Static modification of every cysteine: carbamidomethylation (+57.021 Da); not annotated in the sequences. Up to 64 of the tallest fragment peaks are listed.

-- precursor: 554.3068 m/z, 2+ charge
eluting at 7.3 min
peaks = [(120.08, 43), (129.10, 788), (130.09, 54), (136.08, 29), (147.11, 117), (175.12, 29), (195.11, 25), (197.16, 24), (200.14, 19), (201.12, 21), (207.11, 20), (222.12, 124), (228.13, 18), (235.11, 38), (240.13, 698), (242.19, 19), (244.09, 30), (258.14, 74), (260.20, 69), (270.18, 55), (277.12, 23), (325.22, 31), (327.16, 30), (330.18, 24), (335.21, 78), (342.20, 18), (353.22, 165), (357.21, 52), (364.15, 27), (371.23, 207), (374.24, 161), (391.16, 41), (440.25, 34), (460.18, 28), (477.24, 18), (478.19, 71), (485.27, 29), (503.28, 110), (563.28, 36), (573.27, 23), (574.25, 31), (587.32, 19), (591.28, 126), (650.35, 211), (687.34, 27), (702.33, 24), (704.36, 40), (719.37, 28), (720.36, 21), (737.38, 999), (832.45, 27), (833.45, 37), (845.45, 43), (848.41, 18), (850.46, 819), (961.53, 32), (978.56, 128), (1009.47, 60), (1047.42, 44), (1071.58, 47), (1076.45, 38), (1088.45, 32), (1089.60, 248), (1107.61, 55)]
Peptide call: EKISFENLK (high)
PTMs: none; Elemental formula: C50H82N12O16; Monoisotopic mass: 1106.5972 Da; Share of listed intensity explained: 79%; Backbone bonds with an ion: 8 of 8; Precursor neutral mass: 1106.599 Da; Order not fixed by the main ion series: none
Annotation: y(1) 147.11, y(2) 260.20, y(3) 374.24, y(4) 503.28, y(5) 650.35, y(6) 737.38, y(7) 850.46, y(8) 978.56, b(2) 258.14, b(3) 371.23, b(7) 848.41, y(1)-H2O 129.10, y(1)-NH3 130.09, y(2)-H2O 242.19, y(3)-NH3 357.21, y(4)-H2O 485.27, y(6)-H2O 719.37, y(6)-NH3 720.36, y(7)-H2O 832.45, y(8)-NH3 961.53, b(2)-H2O 240.13, b(3)-H2O 353.22, b(4)-H2O 440.25, b(5)-H2O 587.32, parent 1107.61, internal NL-CO 200.14, internal IS 201.12, internal SF-CO 207.11, internal NL 228.13, internal SF 235.11, internal EN 244.09, internal FE 277.12, internal SFE 364.15, internal FEN 391.16, internal ISFE 477.24, immonium F 120.08

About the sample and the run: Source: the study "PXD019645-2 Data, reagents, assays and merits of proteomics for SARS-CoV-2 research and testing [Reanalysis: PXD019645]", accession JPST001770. The digestion used trypsin. Data acquired on Orbitrap Fusion Lumos.